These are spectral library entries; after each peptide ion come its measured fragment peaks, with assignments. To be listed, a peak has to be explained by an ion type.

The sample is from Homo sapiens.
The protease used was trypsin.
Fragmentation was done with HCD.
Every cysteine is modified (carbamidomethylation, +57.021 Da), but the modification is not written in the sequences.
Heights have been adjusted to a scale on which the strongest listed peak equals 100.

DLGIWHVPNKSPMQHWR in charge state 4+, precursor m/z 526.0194
110.07 [23] <H immonium>
143.12 [15] <internal LG-CO>
159.09 [30] <W immonium>
171.11 [4] <internal LG>
175.12 [12] <y1>
201.12 [100] <a2>
209.14 [12] <internal HV-CO>
212.10 [6] <internal PN>
229.12 [10] <b2>
237.14 [13] <internal HV>
286.14 [6] <b3>
324.15 [16] <internal WH>
340.20 [6] <internal PNK>
361.20 [7] <y2>
423.21 [11] <internal WHV>
427.23 [5] <internal PNKS>
427.71 [13] <y6 2+>
471.23 [5] <y7 2+>
494.25 [9] <internal GIWH>
498.26 [9] <y3>
626.31 [11] <y4>
640.82 [21] <y10 2+>
690.35 [5] <y11 2+>
757.36 [8] <y5>
854.41 [47] <y6>
941.44 [16] <y7>
1280.64 [13] <y10>
Certainty: 0.99